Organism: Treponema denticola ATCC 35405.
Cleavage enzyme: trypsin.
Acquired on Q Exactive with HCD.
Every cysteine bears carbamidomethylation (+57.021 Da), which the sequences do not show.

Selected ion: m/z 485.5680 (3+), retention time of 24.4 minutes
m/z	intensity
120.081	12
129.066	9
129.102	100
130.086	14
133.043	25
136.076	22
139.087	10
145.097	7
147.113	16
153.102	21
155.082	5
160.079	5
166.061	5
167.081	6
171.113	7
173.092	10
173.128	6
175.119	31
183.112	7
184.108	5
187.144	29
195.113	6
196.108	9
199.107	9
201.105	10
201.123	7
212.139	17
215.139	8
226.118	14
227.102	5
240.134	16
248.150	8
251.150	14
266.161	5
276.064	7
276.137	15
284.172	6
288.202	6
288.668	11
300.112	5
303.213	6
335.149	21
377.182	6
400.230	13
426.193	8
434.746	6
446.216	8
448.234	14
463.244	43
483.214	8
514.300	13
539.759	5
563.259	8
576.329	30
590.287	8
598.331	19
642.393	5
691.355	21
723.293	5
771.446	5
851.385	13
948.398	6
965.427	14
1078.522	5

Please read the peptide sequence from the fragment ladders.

The precursor m/z of 485.5680 at charge 3+ translates to a neutral mass of 1453.682 Da.

The y-ion series, read from the C-terminus, with a start of 19.018 (water plus a proton):
y1 147.113: +128.095 = K
y2 303.213: +156.100 = R
y3 463.244: +160.031 = C(+57.02)
y4 576.329: +113.085 = L/I
y5 691.355: +115.026 = D
y6 851.385: +160.030 = C(+57.02)
y7 965.427: +114.042 = N
Mass difference, last y ion to MH+: 489.26 = residues not identified by this step

b ladder, read from the N-terminal end, beginning with a proton (1.007):
b2 276.137: +275.130 = a gap consistent with F + Q, or K + M(+15.99)
b3 377.182: +101.045 = T

The complement of y 965.427 lies 113.09 from b 377.182: L/I

The steps fix [gap 275.130]TLNCDLCRK, where a mass stands for residues that they leave open. Leu and Ile weigh the same, so both are written L.

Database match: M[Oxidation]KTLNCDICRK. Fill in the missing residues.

M[Oxidation]K weighs 275.130, for the gap of 275.130.
Whole peptide: calculated 1453.684 Da, measured 1453.682.

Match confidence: 99%
Fragment annotation: 147.113: y_1 +K | 303.213: y_2 +R | 463.244: y_3 +C | 576.329: y_4 +I | 288.668: y_4++ | 691.355: y_5 +D | 851.385: y_6 +C | 426.193: y_6++ | 965.427: y_7 +N | 483.214: y_7++ | 539.759: y_8++ +L | 590.287: y_9++ +T | 276.137: b_2 +M[Oxidation]K | 377.182: b_3 +T | 129.102: y_1-H2O | 130.086: y_1-NH3 | 446.216: y_3-NH3 | 948.398: y_7-NH3 | 212.139: b_2-CH4SO | 133.043: immonium C(cam)